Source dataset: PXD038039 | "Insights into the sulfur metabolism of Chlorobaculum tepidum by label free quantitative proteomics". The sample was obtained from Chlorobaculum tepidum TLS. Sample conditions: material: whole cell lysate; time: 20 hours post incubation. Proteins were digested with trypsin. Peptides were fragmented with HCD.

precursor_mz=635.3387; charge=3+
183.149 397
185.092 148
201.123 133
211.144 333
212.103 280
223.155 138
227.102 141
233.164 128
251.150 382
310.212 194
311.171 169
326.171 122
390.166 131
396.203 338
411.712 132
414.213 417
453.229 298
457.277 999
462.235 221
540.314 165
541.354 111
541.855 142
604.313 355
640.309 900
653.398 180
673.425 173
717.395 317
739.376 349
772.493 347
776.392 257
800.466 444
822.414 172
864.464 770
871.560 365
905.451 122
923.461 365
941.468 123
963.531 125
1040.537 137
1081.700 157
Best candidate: HLYPEVTTVFLM(ox)PNVK
How sure: 0.99
PTMs: oxidation on M12 | Formula: C89H138N20O24S | Theoretical neutral mass: 1902.9914 Da | Precursor mass error: +1.5 ppm | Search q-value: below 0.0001 | Neutral mass: 1902.994 Da | Residues the ladder does not order: H1-L2, P4-E5, P13-K16
Annotation:
int VT 201.12
int PN 212.10
a2 223.16
int PE 227.10
b2 251.15
int PNV 311.17
int PEV 326.17
int YPE 390.17
b3-H2O 396.20
b7-H2O++ 411.71
b3 414.21
y4 457.28
b8-H2O++ 462.24
y5-CH4SO 540.31
y5 604.31
b5 640.31
y6-CH4SO 653.40
y6 717.40
b6 739.38
y7-CH4SO 800.47
b7-H2O 822.41
y7 864.46
b8-H2O 923.46
b8 941.47
y8 963.53
b9 1040.54
Apparently also in the isolation window: STPLVVVVSAIGK/2 at m/z 635.39, with y7 673.43, y8 772.49, y9 871.56, y11 1081.70